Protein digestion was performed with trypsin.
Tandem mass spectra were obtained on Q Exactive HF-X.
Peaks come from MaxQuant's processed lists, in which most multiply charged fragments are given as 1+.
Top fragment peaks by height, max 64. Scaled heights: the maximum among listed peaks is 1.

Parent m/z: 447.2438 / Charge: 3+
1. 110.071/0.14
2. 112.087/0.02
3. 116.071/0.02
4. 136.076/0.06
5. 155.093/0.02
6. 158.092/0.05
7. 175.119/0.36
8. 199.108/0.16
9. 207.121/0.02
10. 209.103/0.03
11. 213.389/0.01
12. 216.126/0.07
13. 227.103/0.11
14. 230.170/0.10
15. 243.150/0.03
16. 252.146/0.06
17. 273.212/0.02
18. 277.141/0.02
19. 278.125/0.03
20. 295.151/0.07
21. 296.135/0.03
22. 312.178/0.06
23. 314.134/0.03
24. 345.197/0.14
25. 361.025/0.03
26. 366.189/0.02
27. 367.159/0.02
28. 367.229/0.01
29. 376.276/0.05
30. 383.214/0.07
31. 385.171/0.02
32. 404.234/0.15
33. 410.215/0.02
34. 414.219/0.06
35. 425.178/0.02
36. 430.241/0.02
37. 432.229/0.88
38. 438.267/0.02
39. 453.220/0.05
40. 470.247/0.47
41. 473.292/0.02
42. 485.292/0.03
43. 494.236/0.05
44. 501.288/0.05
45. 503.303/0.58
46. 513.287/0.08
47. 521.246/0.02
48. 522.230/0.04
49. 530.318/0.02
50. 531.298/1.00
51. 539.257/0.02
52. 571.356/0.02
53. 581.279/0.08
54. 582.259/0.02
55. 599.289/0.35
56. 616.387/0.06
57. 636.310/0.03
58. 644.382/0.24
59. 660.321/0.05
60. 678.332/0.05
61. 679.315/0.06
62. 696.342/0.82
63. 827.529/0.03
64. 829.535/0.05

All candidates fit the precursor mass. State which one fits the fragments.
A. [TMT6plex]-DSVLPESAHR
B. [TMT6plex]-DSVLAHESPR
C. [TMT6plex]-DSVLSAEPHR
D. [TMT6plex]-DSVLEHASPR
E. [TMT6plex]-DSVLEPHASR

[TMT6plex]-DSVLPESAHR, labeled A. Matched fragment ions of the b and y series: 10 for A, 6 for B, 7 for C, 7 for D and 7 for E.

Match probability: 0.99
Fragment matches: 110.071 (imm(H)), 112.087 (imm(R-17)), 158.092 (y1-17), 175.119 (y1), 199.108 (int. PE-28), 209.103 (int. AH), 227.103 (int. PE), 230.170 (intact tag), 278.125 (int. SAH-18), 295.151 (y2-17), 296.135 (int. SAH), 312.178 (y2), 314.134 (int. PES), 345.197 (b1), 366.189 (y3-17), 383.214 (y3), 385.171 (int. PESA), 404.234 (a2), 414.219 (b2-18), 425.178 (int. ESAH), 432.229 (b2), 453.220 (y4-17), 470.247 (y4), 503.303 (a3), 513.287 (b3-18), 522.230 (int. PESAH), 531.298 (b3), 581.279 (y5-18), 582.259 (y5-17), 599.289 (y5), 616.387 (a4), 644.382 (b4), 678.332 (y6-18), 679.315 (y6-17), 696.342 (y6)